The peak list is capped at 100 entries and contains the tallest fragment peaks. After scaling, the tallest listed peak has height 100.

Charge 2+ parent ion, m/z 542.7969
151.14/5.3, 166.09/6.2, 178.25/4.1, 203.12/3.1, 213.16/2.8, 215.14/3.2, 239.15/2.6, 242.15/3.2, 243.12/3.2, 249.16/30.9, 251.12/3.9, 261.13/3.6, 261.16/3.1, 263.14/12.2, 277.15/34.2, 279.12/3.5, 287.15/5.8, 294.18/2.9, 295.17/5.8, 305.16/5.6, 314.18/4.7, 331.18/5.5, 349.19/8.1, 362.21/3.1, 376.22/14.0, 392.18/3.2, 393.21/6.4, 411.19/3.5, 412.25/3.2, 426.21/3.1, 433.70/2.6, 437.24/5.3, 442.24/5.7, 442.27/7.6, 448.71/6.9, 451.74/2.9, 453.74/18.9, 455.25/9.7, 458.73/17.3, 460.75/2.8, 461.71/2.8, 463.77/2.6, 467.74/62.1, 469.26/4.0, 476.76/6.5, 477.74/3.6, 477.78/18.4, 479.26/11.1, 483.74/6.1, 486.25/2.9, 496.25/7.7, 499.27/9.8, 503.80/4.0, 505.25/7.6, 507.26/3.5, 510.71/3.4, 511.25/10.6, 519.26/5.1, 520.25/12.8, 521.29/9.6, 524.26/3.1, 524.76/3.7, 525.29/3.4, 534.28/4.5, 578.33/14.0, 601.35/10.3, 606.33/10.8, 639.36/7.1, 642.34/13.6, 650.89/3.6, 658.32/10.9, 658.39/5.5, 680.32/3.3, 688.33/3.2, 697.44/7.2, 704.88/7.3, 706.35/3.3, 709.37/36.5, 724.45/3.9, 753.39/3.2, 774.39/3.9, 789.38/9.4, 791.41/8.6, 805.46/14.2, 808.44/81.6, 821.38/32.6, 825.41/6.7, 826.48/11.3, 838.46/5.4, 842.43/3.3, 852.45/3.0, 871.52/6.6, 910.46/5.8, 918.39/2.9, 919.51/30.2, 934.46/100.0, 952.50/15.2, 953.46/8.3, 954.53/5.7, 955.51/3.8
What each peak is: 808.44 y(7), 709.37 y(6), 277.15 b(2), 249.16 a(2), 919.51 b(8), 578.33 y(5), 376.22 b(3), 479.26 y(4), 606.33 b(5), 791.41 b(7), 166.09 y(1), 314.18 int(NAK), 534.28 parent-NH3^2, 774.39 b(7)-NH3, 477.74 y(8)-NH3^2, 507.26 b(4), 294.18 y(2), 486.25 y(8)^2, 451.74 b(8)-NH3^2
Proposed peptide: LYVMVNAKF
How sure: confident
Other possibilities: -
Intensity explained: 31%
Species: Homo sapiens
Neutral mass: 1083.579 Da
Another precursor seems to contribute: GRDLTDYLM, 2+, precursor 542.26. Ions: 263.14 y(2), 426.21 y(3), 658.32 b(6), 821.38 b(7), 934.46 b(8)

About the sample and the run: Sample organism: Homo sapiens. Experimental condition: material: CD34-enriched hematopoietic progenitor cells from mobilized blood; clinical group: benign (no hematological malignancy); extract: HLA class I peptides (W6/32 immunoaffinity); method: nano-LC-MS/MS, Orbitrap Fusion Lumos, CID, positive. No protease step here; the peptides were measured undigested. Method used for fragmentation: CID.